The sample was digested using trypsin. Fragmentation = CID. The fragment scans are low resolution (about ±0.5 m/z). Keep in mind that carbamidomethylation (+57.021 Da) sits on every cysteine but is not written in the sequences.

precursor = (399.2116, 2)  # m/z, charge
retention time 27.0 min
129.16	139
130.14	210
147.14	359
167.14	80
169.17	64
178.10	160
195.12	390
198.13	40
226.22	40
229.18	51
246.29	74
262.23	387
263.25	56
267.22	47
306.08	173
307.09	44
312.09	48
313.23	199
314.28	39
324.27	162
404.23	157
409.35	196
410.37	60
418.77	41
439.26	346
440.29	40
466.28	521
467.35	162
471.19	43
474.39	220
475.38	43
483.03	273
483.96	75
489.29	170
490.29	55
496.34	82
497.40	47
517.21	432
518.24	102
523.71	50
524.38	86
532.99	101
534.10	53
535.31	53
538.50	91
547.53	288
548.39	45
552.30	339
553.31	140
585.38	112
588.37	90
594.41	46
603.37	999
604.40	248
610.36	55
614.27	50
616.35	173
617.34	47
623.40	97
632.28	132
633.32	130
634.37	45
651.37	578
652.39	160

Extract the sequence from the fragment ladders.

The neutral mass is 796.409 Da for the 2+ precursor at m/z 399.2116.

With water plus a proton (19.018) as the starting point, the y ladder from the C-terminus reads:
y1 147.14: +128.12 = K/Q
y2 246.29: +99.15 = V
y4 474.39: +228.10 = maybe D + L/I, or E + V, or M + P, or N + N; order not shown
y5 603.37: +128.98 = E
Delta (MH+ - last y): 194.05 = maybe G + H, or P + P; order not shown

b series (read from the N-terminus; start 1.007, a proton):
b2 195.12: +194.11 = maybe G + H, or P + P; order not shown
b3 324.27: +129.15 = E
b4 439.26: +114.99 = D
b5 552.30: +113.04 = L/I
b6 651.37: +99.07 = V
From the last b ion up to MH+ less water: 128.04 = K/Q

These steps get as far as [gap 194.11]EDLV(K/Q), leaving the gaps open. L is written for L/I.

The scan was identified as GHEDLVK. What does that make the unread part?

GH accounts for the 194.11 gap (calc. 194.080).
Whole peptide: calculated 796.408 Da, measured 796.409.

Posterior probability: 98%
Fragment matches: y1-H2O at 129.16 | y1-NH3 at 130.14 | y1 at 147.14 | a2 at 167.14 | b2 at 195.12 | y2 at 246.29 | b3-H2O at 306.08 | b3 at 324.27 | b4 at 439.26 | b4+i at 440.29 | y4 at 474.39 | y4+i at 475.38 | b5 at 552.30 | b5+i at 553.31 | y5-H2O at 585.38 | y5 at 603.37 | y5+i at 604.40 | a6 at 623.40 | b6 at 651.37 | b6+i at 652.39